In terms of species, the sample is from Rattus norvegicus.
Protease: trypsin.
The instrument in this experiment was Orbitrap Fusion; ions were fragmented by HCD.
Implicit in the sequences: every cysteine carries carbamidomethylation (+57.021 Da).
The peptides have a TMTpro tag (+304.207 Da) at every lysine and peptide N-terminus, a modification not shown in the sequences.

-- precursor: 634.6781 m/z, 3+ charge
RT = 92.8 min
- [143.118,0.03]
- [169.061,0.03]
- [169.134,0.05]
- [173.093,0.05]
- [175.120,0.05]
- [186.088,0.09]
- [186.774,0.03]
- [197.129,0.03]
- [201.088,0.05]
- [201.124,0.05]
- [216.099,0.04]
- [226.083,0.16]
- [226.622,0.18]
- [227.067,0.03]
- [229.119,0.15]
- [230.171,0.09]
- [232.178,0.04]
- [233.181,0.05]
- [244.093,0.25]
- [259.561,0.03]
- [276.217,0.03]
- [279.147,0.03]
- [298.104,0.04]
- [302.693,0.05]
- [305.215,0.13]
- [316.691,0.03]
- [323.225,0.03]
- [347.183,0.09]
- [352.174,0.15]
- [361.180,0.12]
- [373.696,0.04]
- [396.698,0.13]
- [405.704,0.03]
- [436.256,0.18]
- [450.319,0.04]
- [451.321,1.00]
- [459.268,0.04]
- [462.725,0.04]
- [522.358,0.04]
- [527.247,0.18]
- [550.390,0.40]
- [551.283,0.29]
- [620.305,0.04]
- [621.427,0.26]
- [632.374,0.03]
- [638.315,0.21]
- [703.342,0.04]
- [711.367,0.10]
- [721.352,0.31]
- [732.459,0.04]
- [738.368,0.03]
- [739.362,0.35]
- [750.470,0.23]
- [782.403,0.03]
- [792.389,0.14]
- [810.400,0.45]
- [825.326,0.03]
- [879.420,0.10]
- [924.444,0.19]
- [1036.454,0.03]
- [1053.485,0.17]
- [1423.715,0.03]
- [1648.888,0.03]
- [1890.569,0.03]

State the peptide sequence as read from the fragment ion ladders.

Charge 3+ and m/z 634.6781 put the neutral mass of the precursor at 1901.012 Da.

Start at 19.018 (water plus a proton) and follow the y series from the C-terminus:
y1 451.321: +432.303 = K(+304.21)
y2 550.390: +99.069 = V
y3 621.427: +71.037 = A
y4 750.470: +129.043 = E
From the final y ion to the full peptide (MH+): 1151.55 = an unresolved gap

b ions, from the N-terminus, starting at a proton (1.007):
b1 436.256: +435.249 = M with the terminal +304.21
b2 551.283: +115.027 = D
b3 638.315: +87.032 = S
b4 739.362: +101.047 = T
b5 810.400: +71.038 = A
b6 924.444: +114.044 = N
b7 1053.485: +129.041 = E

Between the cleavages of b 1053.485 and y 750.470, by the precursor mass: 99.07 = V

Peptide match MDSTANEVEAVK; calc. mass 1901.006 Da.

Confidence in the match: 99%
Peak assignments:
451.321,y1
550.390,y2
621.427,y3
750.470,y4
436.256,b1
551.283,b2
638.315,b3
739.362,b4
810.400,b5
924.444,b6
1053.485,b7
732.459,y4-H2O
620.305,b3-H2O
721.352,b4-H2O
792.389,b5-H2O
1036.454,b7-NH3
711.367,a4
782.403,a5
173.093,int TA
186.088,int AN
201.088,int EA
201.124,int EV-CO
216.099,int NE-CO
226.083,int NE-H2O
229.119,int EV
244.093,int NE
305.215,tag ion